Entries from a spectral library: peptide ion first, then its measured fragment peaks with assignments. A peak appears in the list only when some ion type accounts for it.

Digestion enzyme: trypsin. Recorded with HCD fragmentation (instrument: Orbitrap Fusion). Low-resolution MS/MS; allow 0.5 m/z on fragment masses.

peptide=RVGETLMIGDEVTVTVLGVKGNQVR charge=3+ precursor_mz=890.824
129.1 <36> = a1
175.1 <20> = y1
429.3 <17> = y8++
485.9 <24> = y9++
573.3 <37> = y5
586.0 <18> = y11++
601.3 <19> = b11++
650.9 <22> = b12++
701.3 <61> = y6
702.3 <23> = y6 M+1
742.0 <22> = b14-H2O++
787.3 <30> = b7
792.4 <45> = b15-H2O++
801.4 <28> = b15++
842.1 <29> = b16-H2O++
857.5 <100> = y8
858.5 <43> = y8 M+1
885.0 <40> = p-H2O+++
900.4 <36> = b8
901.4 <26> = b8 M+1
970.5 <67> = y9
971.6 <32> = y9 M+1
1069.6 <51> = y10
1070.5 <26> = y10 M+1
1072.6 <33> = b10
1073.5 <14> = b10 M+1
1126.6 <15> = b22-NH3++ or b22-H2O++
1134.9 <15> = b22++
1170.5 <41> = y11
1171.6 <29> = y11 M+1
1201.5 <29> = b11
1202.5 <13> = b11 M+1
1300.5 <36> = b12
1301.5 <15> = b12 M+1
1370.7 <16> = y13
1401.7 <13> = b13
How sure: confident, 99%